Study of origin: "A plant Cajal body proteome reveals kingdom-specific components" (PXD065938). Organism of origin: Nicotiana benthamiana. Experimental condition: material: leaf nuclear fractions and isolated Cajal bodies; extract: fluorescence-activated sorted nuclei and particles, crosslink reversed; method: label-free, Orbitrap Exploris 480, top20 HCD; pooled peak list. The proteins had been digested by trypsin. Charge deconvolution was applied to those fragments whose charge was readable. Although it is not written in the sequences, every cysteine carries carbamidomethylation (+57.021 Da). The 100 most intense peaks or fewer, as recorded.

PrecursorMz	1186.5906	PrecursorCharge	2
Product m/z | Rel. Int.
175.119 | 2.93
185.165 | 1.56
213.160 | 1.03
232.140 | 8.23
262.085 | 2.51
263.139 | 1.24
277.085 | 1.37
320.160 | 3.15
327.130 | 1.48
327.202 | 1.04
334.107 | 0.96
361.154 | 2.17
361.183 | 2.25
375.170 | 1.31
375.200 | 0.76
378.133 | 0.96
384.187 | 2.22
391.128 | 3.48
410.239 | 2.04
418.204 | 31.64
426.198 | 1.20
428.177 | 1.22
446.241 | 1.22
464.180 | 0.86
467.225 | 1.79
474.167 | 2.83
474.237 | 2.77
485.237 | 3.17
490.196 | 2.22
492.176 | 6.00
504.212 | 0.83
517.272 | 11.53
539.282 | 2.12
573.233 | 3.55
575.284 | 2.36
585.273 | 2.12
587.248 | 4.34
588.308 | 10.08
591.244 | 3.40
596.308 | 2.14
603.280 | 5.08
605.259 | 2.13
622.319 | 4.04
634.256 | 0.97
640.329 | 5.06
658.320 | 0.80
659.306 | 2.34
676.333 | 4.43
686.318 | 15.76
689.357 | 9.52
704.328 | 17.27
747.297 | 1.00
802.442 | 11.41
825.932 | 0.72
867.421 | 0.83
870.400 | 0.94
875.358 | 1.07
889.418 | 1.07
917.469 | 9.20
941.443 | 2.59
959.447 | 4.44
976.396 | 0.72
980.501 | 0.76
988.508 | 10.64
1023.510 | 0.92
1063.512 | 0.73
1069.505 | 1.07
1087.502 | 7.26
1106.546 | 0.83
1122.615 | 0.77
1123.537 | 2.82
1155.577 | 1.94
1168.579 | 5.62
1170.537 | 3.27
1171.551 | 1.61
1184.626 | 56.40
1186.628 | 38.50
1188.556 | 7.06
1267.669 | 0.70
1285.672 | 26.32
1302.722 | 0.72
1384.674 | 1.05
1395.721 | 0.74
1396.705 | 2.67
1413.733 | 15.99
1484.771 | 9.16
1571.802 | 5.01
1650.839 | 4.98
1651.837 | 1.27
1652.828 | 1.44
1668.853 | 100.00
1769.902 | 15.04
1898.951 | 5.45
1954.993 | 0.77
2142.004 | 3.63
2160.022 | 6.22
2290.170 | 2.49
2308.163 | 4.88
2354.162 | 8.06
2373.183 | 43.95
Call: IVGGM(ox)ETPSAQTPVADLTAVGEGR - 99%
Calculated mass: 2371.1689 Da; Precursor error: -1.0 ppm; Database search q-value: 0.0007; Precursor neutral mass: 2371.167 Da
Identified fragments: 175.119 y1, 185.165 a2, 213.160 b2, 232.140 y2, 262.085 internal-GGM(ox), 277.085 internal-M(ox)E, 327.202 b4, 334.107 internal-GM(ox)E, 361.154 internal-VGGM(ox), 361.183 y3, 378.133 internal-M(ox)ET, 384.187 internal-PSAQ, 391.128 internal-GGM(ox)E, 410.239 b5-CH4SO, 418.204 y4, 446.241 a5, 474.237 b5, 485.237 internal-PSAQT, 517.272 y5, 539.282 b6-CH4SO, 575.284 a6, 585.273 b6-H2O, 588.308 y6, 603.280 b6, 640.329 b7-CH4SO, 676.333 a7, 686.318 b7-H2O, 689.357 y7, 704.328 b7, 802.442 y8, 825.932 y17-H2O 2+, 870.400 b9-H2O, 917.469 y9, 941.443 b10-H2O, 959.447 b10, 988.508 y10, 1023.510 b11-CH4SO, 1069.505 b11-H2O, 1087.502 b11, 1170.537 b12-H2O, 1184.626 y12, 1188.556 b12, 1267.669 y13-H2O, 1285.672 y13, 1384.674 b14, 1395.721 y14-H2O, 1396.705 y14-NH3, 1413.733 y14, 1484.771 y15, 1571.802 y16, 1650.839 y17-H2O, 1651.837 y17-H2O isotope, 1652.828 y17-H2O 2nd isotope, 1668.853 y17, 1769.902 y18, 1898.951 y19, 1954.993 b20, 2142.004 y22-H2O, 2160.022 y22